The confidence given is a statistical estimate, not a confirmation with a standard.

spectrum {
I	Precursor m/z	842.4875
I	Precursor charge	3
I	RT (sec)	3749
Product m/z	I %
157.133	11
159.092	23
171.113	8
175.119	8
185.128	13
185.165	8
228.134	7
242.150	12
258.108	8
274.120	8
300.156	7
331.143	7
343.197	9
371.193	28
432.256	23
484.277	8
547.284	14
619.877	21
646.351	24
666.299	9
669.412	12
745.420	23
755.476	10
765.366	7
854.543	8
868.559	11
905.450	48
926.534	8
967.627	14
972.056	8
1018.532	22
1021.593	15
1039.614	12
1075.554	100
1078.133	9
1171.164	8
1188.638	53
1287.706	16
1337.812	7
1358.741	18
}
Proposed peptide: LAGEIVNKTLKAVIGLC(cam)VVDASVR
Match confidence: high
Alternatives: -
PTMs: carbamidomethylation on C17 | Formula: C111H197N31O33S | Calculated monoisotopic mass: 2524.4411 Da | Error: -0.2 ppm | Share of listed intensity explained: 86% | Bond coverage: 18 of 23 | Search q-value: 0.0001 | Residues the ladder does not order: L1-A2, N7-T9, A21-V23
Annotated peaks: 157.13 a2, 171.11 internal-AV, 175.12 y1, 185.13 b2, 242.15 b3, 258.11 internal-AGE, 274.12 internal-LC(cam), 300.16 internal-GEI, 331.14 internal-GLC(cam), 343.20 a4, 371.19 b4, 432.26 y4, 484.28 b5, 547.28 y5, 619.88 b12 2+, 646.35 y6, 669.41 b13 2+, 745.42 y7, 905.45 y8, 926.53 b9, 972.06 y18 2+, 1018.53 y9, 1021.59 y19 2+, 1039.61 b10, 1075.55 y10, 1078.13 y20 2+, 1171.16 y22 2+, 1188.64 y11, 1287.71 y12, 1337.81 b13, 1358.74 y13

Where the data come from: The sample material stems from Drosophila melanogaster. Recorded for this sample: material: ovary; genotype: transgenic Zucchini-TurboID; treatment: bait: Zucchini-TurboID; extract: streptavidin-enriched biotinylated peptides. Protease: trypsin. MS instrument: Orbitrap Eclipse | fragmentation: HCD.